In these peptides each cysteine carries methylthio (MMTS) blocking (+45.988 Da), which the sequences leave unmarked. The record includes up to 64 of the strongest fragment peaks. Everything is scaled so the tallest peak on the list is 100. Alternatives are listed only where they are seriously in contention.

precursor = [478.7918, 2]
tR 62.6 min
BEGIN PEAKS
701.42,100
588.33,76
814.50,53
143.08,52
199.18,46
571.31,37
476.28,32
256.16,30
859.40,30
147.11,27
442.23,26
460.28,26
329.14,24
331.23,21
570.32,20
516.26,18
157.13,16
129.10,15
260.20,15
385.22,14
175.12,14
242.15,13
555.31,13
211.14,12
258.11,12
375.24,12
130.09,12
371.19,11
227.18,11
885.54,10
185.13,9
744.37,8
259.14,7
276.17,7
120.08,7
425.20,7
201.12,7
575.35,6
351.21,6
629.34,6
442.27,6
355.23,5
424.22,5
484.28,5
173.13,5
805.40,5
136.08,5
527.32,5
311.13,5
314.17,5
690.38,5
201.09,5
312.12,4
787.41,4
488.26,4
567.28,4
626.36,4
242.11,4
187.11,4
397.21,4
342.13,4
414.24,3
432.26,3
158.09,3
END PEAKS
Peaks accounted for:
129.10: y1-H2O
130.09: y1-NH3
143.08: b2
147.11: y1
157.13: AL-CO internal
185.13: AL internal
199.18: LI-CO internal
201.09: EA internal
227.18: LI internal
242.15: IQ internal
256.16: b3
258.11: QE internal
260.20: y2
311.13: QEA-H2O internal
314.17: EAL internal
329.14: QEA internal
331.23: y3
351.21: y6^2
355.23: LIQ internal
371.19: IQE internal
442.23: IQEA internal
442.27: y4-H2O
460.28: y4
484.28: LIQE internal
570.32: y5-H2O
571.31: y5-NH3
588.33: y5
626.36: b6
701.42: y6
814.50: y7
885.54: y8
Sequence: AALIQEALK
Probability correct: 99%
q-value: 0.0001; Order taken from the database: none

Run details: Taxon: Marchantia polymorpha. Enzyme: trypsin. Recorded with HCD fragmentation (instrument: Orbitrap Exploris 480).